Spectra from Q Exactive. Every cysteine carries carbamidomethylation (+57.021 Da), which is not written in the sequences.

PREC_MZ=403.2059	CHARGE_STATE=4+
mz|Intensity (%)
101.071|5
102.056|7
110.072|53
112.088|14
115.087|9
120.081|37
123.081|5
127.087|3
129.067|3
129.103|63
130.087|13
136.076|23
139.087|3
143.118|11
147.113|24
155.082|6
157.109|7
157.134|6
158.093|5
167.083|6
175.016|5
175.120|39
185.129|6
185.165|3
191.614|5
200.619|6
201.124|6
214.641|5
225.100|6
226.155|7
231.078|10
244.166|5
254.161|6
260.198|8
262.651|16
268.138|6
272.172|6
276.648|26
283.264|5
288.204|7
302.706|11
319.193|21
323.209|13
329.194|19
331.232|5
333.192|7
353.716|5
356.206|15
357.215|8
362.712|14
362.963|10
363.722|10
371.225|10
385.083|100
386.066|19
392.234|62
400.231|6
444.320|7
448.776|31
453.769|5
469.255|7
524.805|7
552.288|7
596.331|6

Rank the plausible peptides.
RKDS[+79.9663]M[+15.9949]LGLQRPGR, 0.99

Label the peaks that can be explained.
392.234,y7 2+
175.120,y1
448.776,y8 2+
329.194,y3
112.088,Imm-R-NH3
363.722,y6 2+
157.109,y1-H2O
469.255,b4-H3PO4
200.619,b3 2+
400.231,b3
596.331,y5-NH3
158.093,y1-NH3
191.614,b3-H2O 2+
101.071,Imm-Q

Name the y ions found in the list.
y1, y3, y6, y7 and y8.

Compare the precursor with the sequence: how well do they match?
m/z (calc) = 403.2053; error = +1.6 ppm.